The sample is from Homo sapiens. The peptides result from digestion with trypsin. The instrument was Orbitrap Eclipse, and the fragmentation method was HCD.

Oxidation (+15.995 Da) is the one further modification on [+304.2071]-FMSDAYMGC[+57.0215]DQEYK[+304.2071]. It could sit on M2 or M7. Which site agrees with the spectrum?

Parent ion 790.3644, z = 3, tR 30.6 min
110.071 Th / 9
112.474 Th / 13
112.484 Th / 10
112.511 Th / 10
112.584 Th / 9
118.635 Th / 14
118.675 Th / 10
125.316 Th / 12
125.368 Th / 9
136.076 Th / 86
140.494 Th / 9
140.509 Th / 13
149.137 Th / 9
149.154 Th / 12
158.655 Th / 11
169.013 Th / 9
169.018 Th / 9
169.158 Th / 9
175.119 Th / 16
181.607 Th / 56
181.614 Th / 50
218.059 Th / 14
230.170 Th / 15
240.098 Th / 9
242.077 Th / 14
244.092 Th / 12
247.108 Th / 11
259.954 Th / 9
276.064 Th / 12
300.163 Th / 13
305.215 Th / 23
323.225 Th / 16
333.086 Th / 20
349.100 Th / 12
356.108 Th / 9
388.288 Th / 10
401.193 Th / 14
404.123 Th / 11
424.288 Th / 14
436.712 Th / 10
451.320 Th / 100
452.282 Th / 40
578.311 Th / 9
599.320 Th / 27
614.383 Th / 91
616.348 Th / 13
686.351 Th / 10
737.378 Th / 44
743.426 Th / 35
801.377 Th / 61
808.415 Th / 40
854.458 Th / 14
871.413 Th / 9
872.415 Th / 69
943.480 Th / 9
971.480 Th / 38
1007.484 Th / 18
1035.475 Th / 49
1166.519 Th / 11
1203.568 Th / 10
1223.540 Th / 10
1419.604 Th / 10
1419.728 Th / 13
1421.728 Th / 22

The modification must be on M2, not on M7, to fit b4 at 801.377, b5 at 872.415 and b6 at 1035.475. M2 is the modified position, so the peptide reads [+304.2071]-FM[+15.9949]SDAYMGC[+57.0215]DQEYK[+304.2071].

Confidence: 0.99
Ions assigned: 451.320 y1, 614.383 y2, 136.076 imm Y, 872.415 b5, 801.377 b4, 1035.475 b6, 737.378 b4-CH4SO, 452.282 b1, 808.415 b5-CH4SO, 971.480 b6-CH4SO, 743.426 y3, 599.320 b2, 305.215 cleaved tag, 333.086 int GC[+57.0215]D, 1007.484 a6, 854.458 y4-NH3, 218.059 int GC[+57.0215], 424.288 a1, 276.064 int C[+57.0215]D, 349.100 int MGC[+57.0215], 244.092 int DQ, 404.123 int C[+57.0215]DQ, 1166.519 b7, 686.351 b3, 1223.540 b8, 1203.568 y7